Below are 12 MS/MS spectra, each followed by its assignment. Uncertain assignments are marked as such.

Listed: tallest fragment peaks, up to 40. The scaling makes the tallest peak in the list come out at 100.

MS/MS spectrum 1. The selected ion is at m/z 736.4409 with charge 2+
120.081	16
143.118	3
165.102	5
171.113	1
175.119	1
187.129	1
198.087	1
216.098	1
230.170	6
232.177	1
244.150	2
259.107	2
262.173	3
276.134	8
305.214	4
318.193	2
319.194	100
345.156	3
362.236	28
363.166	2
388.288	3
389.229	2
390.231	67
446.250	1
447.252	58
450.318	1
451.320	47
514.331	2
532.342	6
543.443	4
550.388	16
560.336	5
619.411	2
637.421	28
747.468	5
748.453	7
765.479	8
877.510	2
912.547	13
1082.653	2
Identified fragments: none made
Candidate sequences: not identified
Precursor neutral mass: 1470.867 Da

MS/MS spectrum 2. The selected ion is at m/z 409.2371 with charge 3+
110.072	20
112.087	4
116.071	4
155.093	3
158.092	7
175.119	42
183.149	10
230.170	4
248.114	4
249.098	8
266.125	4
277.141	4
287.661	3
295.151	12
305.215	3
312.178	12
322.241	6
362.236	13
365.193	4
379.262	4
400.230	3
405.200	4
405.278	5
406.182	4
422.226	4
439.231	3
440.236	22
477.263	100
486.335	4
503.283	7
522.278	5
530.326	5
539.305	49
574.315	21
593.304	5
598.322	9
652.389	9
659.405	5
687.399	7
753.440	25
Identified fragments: 477.26 [b2], 539.31 [y4], 175.12 [y1], 440.24 [y3], 574.32 [b3], 110.07 [immonium H], 362.24 [b1], 312.18 [y2], 295.15 [y2-17], 652.39 [y5], 158.09 [y1-17], 687.40 [b4], 659.41 [a4], 522.28 [y4-17], 422.23 [y3-18], 112.09 [immonium R-17], 266.13 [internal-QH], 365.19 [internal-VQH], 305.22 [tag ion]
Candidate sequences:
1. (+304.21)-GDPIVQHR (90%)
Modified residues: a TMTpro tag on the N-terminus | Chemical formula: C47[13C]7H89N15[15N]2O15 | Error: -0.4 ppm | Backbone bonds with an ion: 7 of 7 | Precursor neutral mass: 1224.689 Da | Order not fixed by the main ion series: none

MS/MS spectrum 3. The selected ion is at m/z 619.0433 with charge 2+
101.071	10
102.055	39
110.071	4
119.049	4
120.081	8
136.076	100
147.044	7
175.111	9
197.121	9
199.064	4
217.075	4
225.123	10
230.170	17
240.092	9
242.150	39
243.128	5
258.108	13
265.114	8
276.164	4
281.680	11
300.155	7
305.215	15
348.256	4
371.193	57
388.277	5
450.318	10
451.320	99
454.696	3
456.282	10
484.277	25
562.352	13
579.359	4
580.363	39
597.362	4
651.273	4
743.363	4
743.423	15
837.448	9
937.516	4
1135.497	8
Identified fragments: none made
Candidate sequences: no peptide assigned
Precursor neutral mass: 1236.072 Da

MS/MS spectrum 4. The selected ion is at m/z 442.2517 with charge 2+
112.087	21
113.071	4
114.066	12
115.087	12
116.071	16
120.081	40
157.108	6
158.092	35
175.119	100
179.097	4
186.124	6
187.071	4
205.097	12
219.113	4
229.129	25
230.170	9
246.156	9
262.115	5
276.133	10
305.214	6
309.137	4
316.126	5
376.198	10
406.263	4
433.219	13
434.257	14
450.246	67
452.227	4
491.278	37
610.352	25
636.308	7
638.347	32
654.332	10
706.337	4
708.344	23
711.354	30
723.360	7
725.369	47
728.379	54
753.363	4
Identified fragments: none made
Candidate sequences: unidentified
Precursor neutral mass: 882.489 Da

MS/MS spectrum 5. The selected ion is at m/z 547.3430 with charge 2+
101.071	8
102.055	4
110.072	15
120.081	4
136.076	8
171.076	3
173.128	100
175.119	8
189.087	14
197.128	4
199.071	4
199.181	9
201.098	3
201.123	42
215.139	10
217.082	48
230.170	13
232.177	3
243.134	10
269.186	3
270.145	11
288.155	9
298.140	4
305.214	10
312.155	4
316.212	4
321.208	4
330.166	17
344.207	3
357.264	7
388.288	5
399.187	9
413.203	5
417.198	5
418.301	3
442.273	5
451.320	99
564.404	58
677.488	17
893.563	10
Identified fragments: 451.32 [y1], 564.40 [y2], 330.17 [b3], 677.49 [y3], 270.15 [internal-LSS-18], 215.14 [a2], 305.21 [tag ion], 243.13 [b2], 399.19 [b4-18], 288.16 [internal-LSS], 417.20 [b4], 312.16 [b3-18], 102.06 [a1]
Candidate sequences:
1. (+42.01)-SLSSLLK(+304.21) (65%)
2. (+42.01)-SLSSLIK(+304.21) (5%)
3. (+42.01)-SLSSILK(+304.21) (5%)
I/L variants: identical fragment masses.
Precursor neutral mass: 1092.671 Da

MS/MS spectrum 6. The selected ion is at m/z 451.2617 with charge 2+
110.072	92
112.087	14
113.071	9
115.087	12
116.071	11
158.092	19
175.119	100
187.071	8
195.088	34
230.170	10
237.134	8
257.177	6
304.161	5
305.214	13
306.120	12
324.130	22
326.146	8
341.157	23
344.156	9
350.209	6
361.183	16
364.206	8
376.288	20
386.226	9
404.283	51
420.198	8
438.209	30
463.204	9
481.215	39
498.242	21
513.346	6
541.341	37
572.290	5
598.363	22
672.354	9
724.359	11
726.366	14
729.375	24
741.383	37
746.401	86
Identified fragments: none made
Candidate sequences: no peptide assigned
Precursor neutral mass: 900.509 Da

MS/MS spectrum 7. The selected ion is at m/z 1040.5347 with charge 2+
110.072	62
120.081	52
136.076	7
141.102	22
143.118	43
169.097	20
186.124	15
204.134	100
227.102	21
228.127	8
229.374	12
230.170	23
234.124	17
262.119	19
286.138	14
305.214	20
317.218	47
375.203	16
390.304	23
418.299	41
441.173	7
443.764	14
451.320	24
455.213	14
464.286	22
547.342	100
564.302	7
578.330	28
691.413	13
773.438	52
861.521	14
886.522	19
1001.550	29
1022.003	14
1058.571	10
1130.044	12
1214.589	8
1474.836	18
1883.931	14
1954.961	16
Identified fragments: none made
Candidate sequences: no reliable match
Precursor neutral mass: 2079.055 Da

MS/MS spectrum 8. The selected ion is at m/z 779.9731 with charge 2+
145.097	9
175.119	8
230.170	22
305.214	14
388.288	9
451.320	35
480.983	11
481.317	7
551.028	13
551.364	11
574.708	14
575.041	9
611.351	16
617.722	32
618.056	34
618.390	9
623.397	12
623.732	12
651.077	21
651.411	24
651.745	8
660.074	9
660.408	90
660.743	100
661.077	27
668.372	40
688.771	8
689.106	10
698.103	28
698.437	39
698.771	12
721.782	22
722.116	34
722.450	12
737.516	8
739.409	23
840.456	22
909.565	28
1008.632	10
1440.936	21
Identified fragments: none made
Candidate sequences: none found
Precursor neutral mass: 1557.932 Da

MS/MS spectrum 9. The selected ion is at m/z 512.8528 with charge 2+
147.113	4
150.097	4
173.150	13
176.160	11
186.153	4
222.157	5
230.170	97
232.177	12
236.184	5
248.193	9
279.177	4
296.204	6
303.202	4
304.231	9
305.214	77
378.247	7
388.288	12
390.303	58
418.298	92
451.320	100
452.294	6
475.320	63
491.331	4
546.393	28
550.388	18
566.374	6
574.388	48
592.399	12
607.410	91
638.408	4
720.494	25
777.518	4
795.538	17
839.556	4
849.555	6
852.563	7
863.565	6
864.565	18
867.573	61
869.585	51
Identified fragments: none made
Candidate sequences: unassigned
Precursor neutral mass: 1023.691 Da

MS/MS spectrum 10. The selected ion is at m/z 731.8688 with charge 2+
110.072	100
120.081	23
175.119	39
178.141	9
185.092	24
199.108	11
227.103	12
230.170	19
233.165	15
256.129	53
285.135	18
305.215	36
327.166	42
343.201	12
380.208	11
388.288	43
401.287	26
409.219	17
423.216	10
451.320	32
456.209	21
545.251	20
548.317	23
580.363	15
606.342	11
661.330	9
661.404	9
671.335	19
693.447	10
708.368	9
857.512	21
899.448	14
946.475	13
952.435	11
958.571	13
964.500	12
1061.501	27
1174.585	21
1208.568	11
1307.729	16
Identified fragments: none made
Candidate sequences: unknown
Precursor neutral mass: 1461.723 Da

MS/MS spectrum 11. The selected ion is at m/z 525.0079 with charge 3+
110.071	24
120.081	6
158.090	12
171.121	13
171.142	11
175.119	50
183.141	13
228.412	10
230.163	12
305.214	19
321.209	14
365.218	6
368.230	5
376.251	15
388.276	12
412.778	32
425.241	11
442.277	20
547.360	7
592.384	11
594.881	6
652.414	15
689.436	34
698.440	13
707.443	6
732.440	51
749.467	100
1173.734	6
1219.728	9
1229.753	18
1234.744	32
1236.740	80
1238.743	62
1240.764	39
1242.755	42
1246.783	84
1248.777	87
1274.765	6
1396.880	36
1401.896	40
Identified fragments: none made
Candidate sequences: unknown
Precursor neutral mass: 1572.002 Da

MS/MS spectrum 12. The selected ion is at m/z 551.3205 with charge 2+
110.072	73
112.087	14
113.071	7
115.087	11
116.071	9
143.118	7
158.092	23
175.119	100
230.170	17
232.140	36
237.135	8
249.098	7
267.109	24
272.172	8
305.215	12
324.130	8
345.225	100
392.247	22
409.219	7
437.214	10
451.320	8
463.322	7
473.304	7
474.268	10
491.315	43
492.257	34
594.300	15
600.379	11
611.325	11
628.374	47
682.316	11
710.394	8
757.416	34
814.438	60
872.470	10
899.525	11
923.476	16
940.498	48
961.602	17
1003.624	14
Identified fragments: 175.12 [y1], 345.23 [y3], 110.07 [immonium H], 814.44 [b5], 628.37 [b3], 491.32 [b2], 757.42 [b4], 267.11 [internal-HE], 158.09 [y1-17], 392.25 [b1], 594.30 [y5-17], 112.09 [immonium R-17], 305.22 [tag ion], 611.33 [y5], 600.38 [a3], 474.27 [y4], 437.21 [internal-HEGL], 324.13 [internal-HEG], 237.14 [internal-VH], 710.39 [y6], 473.30 [b2-18], 463.32 [a2], 249.10 [internal-HE-18]
Candidate sequences:
1. (+304.21)-SVHEGLR (50%)
Precursor neutral mass: 1100.626 Da

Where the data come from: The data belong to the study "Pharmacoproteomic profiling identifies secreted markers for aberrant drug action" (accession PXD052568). The specimen is from Homo sapiens. Secretome or cell samples prepared by SP3 with trypsin/LysC digestion, TMT or TMTpro labelling, and high-pH reversed-phase fractionation. Nano-LC C18 (50 cm) separation, data-dependent HCD on Q Exactive or Orbitrap Fusion Lumos. The sample was digested using trypsin.